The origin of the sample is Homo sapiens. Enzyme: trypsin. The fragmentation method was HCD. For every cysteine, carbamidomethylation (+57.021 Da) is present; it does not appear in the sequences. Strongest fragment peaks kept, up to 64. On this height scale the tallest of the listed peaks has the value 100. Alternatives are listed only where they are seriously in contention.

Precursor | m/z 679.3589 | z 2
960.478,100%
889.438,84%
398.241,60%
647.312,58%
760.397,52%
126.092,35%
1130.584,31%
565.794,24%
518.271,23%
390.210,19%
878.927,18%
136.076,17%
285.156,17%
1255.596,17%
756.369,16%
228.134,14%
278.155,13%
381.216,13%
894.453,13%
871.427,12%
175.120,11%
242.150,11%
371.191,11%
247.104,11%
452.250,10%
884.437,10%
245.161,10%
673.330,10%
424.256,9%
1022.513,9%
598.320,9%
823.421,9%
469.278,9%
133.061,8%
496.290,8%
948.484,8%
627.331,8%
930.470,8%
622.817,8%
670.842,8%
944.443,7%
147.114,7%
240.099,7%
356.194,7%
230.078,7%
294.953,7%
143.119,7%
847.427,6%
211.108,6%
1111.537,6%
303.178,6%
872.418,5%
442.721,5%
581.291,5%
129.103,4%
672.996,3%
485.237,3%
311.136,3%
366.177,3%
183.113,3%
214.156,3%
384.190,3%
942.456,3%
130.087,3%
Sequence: LNK[+42.0106]AEIEQSQR - confident
Modifications: acetylation on K3 | Chemical formula: C56H96N18O21 | Monoisotopic mass: 1356.6997 Da | Matched intensity: 71% | Protein: Ras-related protein Rab-28 (RAB28, P51157) | Position in protein: 182-192 | Observed mass: 1356.703 Da
Peak labels:
960.48,y8
889.44,y7
398.24,b3
647.31,y5
760.40,y6
126.09,K(ac)-NH3 immonium
1130.58,y9
565.79,y9 2+
518.27,y4
390.21,y3
285.16,internal NK[+42.0106]
228.13,b2
381.22,b3-NH3
871.43,y7-H2O
175.12,y1
242.15,internal K[+42.0106]A
371.19,internal K[+42.0106]AE
452.25,b4-NH3
598.32,b5
823.42,b7-NH3
469.28,b4
622.82,y10 2+
670.84,p-NH3 2+
356.19,internal NK[+42.0106]A
143.12,K(ac) immonium
211.11,b2-NH3
303.18,y2
872.42,y7-NH3
581.29,b5-NH3
485.24,internal NK[+42.0106]AE
214.16,internal K[+42.0106]A-CO